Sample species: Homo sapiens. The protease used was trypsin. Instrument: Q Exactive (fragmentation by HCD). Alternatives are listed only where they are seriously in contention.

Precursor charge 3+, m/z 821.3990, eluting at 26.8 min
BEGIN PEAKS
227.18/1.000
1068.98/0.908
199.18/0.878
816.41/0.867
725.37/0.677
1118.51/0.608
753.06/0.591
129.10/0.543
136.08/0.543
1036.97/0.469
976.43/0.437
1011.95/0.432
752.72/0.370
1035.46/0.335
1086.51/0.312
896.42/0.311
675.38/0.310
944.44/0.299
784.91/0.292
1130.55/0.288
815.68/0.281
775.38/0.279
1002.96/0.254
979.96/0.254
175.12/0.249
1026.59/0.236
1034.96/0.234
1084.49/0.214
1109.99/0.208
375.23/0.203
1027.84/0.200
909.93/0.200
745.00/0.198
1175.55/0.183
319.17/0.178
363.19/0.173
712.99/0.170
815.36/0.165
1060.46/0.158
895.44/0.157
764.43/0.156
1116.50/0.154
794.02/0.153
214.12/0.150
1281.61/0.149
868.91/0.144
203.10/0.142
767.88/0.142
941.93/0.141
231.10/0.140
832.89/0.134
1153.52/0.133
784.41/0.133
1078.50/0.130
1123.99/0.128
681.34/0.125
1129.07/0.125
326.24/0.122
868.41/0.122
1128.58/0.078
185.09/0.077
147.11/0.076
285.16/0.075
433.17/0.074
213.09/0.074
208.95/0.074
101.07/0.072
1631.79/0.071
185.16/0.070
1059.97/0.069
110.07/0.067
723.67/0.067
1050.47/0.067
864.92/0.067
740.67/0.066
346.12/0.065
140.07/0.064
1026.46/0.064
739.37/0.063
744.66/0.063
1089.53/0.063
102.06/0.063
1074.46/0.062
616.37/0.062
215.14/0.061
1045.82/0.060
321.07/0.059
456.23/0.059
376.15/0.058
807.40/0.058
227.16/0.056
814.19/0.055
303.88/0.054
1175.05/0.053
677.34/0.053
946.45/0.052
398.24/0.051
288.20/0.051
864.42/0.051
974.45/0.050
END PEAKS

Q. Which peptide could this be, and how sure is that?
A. ILVNAC[Carbamidomethyl]C[Carbamidomethyl]PGPVKTDM[Oxidation]DGKDSIR
Match confidence: very strong, 99%

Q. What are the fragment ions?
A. 175.12 (y1) | 288.20 (y2) | 375.23 (y3) | 675.38 (y6) | 1153.52 (y10) | 1281.61 (y11) | 739.37 (y13(2+)) | 767.88 (y14(2+)) | 1631.79 (y15) | 816.41 (y15(2+)) | 896.42 (y16(2+)) | 976.43 (y17(2+)) | 1011.95 (y18(2+)) | 1068.98 (y19(2+)) | 712.99 (y19(3+)) | 1118.51 (y20(2+)) | 1175.05 (y21(2+)) | 227.18 (b2) | 326.24 (b3) | 784.41 (y15-CH4SO(2+)) | 807.40 (y15-H2O(2+)) | 864.42 (y16-CH4SO(2+)) | 944.44 (y17-CH4SO(2+)) | 979.96 (y18-CH4SO(2+)) | 1002.96 (y18-H2O(2+)) | 1036.97 (y19-CH4SO(2+)) | 1059.97 (y19-H2O(2+)) | 1060.46 (y19-NH3(2+)) | 1086.51 (y20-CH4SO(2+)) | 1109.99 (y20-NH3(2+)) | 199.18 (a2) | 214.12 (internal VN) | 285.16 (internal VNA) | 321.07 (internal C[Carbamidomethyl]C[Carbamidomethyl]) | 346.12 (internal NAC[Carbamidomethyl]) | 398.24 (internal LVNA) | 864.92 (y16-CH4SO(2+) M+1)